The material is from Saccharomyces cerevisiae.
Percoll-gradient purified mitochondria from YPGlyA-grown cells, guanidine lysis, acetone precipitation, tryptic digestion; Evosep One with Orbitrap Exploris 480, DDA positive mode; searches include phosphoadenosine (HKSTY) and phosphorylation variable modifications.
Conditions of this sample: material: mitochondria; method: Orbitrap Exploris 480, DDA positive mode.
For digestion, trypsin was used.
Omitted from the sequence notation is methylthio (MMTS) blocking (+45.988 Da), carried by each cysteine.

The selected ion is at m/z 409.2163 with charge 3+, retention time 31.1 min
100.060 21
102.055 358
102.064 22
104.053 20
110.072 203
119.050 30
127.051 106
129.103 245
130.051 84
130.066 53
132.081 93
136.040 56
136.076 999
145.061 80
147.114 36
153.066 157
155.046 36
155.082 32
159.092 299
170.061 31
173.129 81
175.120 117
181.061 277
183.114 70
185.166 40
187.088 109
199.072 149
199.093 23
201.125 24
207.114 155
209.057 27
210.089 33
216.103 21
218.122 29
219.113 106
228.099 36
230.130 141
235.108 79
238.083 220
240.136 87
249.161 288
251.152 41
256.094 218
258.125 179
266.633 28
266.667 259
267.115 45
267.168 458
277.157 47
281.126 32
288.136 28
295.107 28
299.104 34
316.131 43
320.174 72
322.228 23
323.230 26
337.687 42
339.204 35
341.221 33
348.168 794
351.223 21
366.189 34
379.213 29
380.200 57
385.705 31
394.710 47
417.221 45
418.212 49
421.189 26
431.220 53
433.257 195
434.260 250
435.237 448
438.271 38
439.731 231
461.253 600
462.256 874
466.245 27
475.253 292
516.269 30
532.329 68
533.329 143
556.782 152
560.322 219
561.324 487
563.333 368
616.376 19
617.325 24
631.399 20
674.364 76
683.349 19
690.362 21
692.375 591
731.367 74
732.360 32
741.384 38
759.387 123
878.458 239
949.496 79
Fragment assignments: [(175.120, "y1"), (435.237, "y3"), (218.122, "y3++"), (563.333, "y4"), (692.375, "y5"), (878.458, "y6"), (439.731, "y6++"), (949.496, "y7"), (475.253, "y7++"), (556.782, "y8++"), (277.157, "b2"), (320.174, "y2-H2O"), (418.212, "y3-NH3"), (674.364, "y5-H2O"), (337.687, "y5-H2O++"), (431.220, "y6-NH3++"), (466.245, "y7-H2O++"), (249.161, "a2"), (421.189, "YAW internal"), (102.055, "immonium E"), (136.076, "immonium Y"), (159.092, "immonium W")]
Top candidate: LYAWEKPYR
P(correct): 99%
Precursor error: -1.7 ppm
Matched intensity: 36%
Bonds covered: 7 of 8
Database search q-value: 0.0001
Protein: Metal resistance protein YCF1 (YCF1, P39109)